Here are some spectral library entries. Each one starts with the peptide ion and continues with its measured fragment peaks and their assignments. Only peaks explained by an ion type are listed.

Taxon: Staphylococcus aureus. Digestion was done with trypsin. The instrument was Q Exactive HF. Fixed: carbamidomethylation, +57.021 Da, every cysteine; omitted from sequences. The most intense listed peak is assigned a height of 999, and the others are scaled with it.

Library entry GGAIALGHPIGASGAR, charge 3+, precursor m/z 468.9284
101.072 / 13 = GA-CO internal
110.072 / 555 = H immonium
112.087 / 14 = R-NH3 immonium
115.051 / 51 = b2
129.066 / 14 = GA internal
157.134 / 192 = AI-CO internal
158.093 / 39 = a3
167.093 / 282 = GH-CO internal
175.119 / 86 = y1
183.149 / 99 = PI-CO internal
185.129 / 64 = AI internal
186.088 / 227 = b3
195.088 / 174 = GH internal
211.144 / 28 = PI internal
216.098 / 11 = GAS internal
229.130 / 41 = y2-NH3
235.119 / 29 = HP internal
242.150 / 14 = GAI internal
268.166 / 23 = PIG internal
271.177 / 68 = a4
286.151 / 14 = y3-NH3
299.172 / 20 = b4
303.178 / 13 = y3
308.172 / 94 = LGH internal
316.178 / 15 = y7 2+
339.203 / 29 = PIGA internal
342.214 / 20 = a5
364.706 / 48 = y8 2+
370.209 / 14 = b5
373.183 / 18 = y4-NH3
379.209 / 94 = ALGH internal
390.211 / 26 = y4
424.230 / 48 = y9-H2O 2+
426.235 / 14 = PIGAS internal
433.236 / 30 = y9 2+
461.248 / 20 = y5
501.240 / 27 = y6-NH3
518.267 / 189 = y6
553.807 / 42 = y12 2+
614.328 / 12 = y7-NH3
631.352 / 97 = y7
710.394 / 51 = y8-H2O
711.382 / 65 = y8-NH3
728.405 / 999 = y8
865.466 / 15 = y9
922.485 / 46 = y10
Certainty: near certain, 99%